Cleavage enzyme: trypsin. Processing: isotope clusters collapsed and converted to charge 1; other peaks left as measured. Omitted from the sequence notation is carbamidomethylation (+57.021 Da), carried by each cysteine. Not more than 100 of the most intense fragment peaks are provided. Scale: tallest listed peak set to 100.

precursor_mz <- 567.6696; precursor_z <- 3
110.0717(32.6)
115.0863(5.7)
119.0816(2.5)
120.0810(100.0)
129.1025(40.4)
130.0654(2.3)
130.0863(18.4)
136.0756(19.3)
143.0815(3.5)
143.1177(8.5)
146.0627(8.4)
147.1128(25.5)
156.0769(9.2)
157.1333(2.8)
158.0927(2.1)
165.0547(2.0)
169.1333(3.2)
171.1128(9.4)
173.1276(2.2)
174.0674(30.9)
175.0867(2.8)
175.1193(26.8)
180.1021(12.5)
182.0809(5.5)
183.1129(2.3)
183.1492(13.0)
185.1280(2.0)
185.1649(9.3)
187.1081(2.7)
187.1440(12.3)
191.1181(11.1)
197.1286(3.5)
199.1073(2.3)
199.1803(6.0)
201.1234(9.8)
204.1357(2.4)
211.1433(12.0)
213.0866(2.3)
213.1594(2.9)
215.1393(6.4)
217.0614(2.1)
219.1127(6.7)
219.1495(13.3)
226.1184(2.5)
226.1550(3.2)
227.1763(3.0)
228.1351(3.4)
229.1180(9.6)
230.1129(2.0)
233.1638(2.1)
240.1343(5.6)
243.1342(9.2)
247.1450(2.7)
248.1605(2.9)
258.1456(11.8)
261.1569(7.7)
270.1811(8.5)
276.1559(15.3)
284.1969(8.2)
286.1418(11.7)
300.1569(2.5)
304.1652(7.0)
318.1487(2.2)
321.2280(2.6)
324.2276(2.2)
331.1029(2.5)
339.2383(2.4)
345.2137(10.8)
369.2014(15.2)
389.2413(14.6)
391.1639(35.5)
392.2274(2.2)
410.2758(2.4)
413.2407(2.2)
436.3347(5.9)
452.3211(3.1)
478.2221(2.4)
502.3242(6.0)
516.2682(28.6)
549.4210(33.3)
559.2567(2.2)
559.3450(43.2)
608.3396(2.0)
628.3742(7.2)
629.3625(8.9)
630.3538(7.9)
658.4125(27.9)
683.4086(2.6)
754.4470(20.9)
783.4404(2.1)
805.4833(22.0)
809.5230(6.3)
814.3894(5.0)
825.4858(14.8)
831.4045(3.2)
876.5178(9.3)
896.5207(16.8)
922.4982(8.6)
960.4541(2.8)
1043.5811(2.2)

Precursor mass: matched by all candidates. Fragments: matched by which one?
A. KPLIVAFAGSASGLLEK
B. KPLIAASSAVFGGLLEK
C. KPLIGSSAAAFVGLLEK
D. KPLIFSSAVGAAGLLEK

Candidate C. Matched ions (b and y): 8 for A, 8 for B, 17 for C and 8 for D.

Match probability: 99%
Fragment matches: immonium F at 120.0810 | y5 at 559.3450 | y1-H2O at 129.1025 | y6 at 658.4125 | y1 at 147.1128 | y7 at 805.4833 | b8 at 754.4470 | y1-NH3 at 130.0863 | b10 at 896.5207 | y2 at 276.1559 | b9 at 825.4858 | y3 at 389.2413 | y2-H2O at 258.1456 | y8 at 876.5178 | int. VGL at 270.1811 | int. LIG at 284.1969 | int. FVG at 304.1652 | y4 at 502.3242 | b2 at 226.1550 | b4 at 452.3211 | b7 at 683.4086 | b3-H2O at 321.2280 | b3 at 339.2383 | int. PLI at 324.2276 | b11 at 1043.5811 | b9++ at 413.2407 | int. SAA at 230.1129